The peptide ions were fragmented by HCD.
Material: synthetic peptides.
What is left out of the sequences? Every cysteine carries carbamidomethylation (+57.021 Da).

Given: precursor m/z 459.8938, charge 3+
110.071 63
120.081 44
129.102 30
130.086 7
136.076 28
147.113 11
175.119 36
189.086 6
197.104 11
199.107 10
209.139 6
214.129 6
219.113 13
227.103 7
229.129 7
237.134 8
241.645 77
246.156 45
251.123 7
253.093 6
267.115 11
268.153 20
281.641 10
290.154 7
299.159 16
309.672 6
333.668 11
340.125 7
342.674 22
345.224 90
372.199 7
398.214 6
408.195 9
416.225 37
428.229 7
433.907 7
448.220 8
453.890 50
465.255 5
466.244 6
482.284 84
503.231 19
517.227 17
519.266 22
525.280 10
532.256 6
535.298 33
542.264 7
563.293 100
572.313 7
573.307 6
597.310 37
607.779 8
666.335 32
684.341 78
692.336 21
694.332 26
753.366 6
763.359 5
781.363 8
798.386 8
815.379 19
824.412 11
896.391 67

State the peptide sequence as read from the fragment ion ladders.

Given a precursor m/z of 459.8938 and a charge of 3+, the neutral mass equals 1376.660 Da.

y ions: C-terminus first, starting mass water plus a proton (19.018):
y1 175.119: +156.101 = R
y2 246.156: +71.037 = A
y3 345.224: +99.068 = V
y4 482.284: +137.060 = H
y5 597.310: +115.026 = D
y6 684.341: +87.031 = S
y7 815.379: +131.038 = M
MH+ minus the last y ion: 562.29 = residues not identified by this step

b ions read from the N-terminal end; the starting point is a proton (1.007):
b2 214.129: +213.122 = tentatively G + R, or N + V, order unknown
b4 416.225: +202.096 = tentatively A + M, or T + T, order unknown
b5 563.293: +147.068 = F
b6 694.332: +131.039 = M
b7 781.363: +87.031 = S
b8 896.391: +115.028 = D

So far the sequence reads [gap 213.122][gap 202.096]FMSDHVAR, with masses in place of the unread parts.

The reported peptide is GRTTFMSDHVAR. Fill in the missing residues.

GR accounts for the 213.122 gap (calc. 213.123).
TT accounts for the 202.096 gap (calc. 202.095).
The peptide's calculated mass is 1376.662 Da.

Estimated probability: 0.99
Explained peaks: 110.07 immonium H, 120.08 immonium F, 175.12 y1, 197.10 b2-NH3, 209.14 internal HV-CO, 214.13 b2, 229.13 y2-NH3, 237.13 internal HV, 241.65 y4 2+, 246.16 y2, 253.09 internal DH, 290.15 y5-H2O 2+, 299.16 y5 2+, 333.67 y6-H2O 2+, 340.13 internal SDH, 342.67 y6 2+, 345.22 y3, 398.21 b4-H2O, 408.20 y7 2+, 416.23 b4, 453.89 precursor-H2O 3+, 465.26 y4-NH3, 482.28 y4, 517.23 b9 2+, 532.26 y9 2+, 535.30 a5, 563.29 b5, 597.31 y5, 666.34 y6-H2O, 684.34 y6, 694.33 b6, 753.37 a7, 763.36 b7-H2O, 781.36 b7, 815.38 y7, 896.39 b8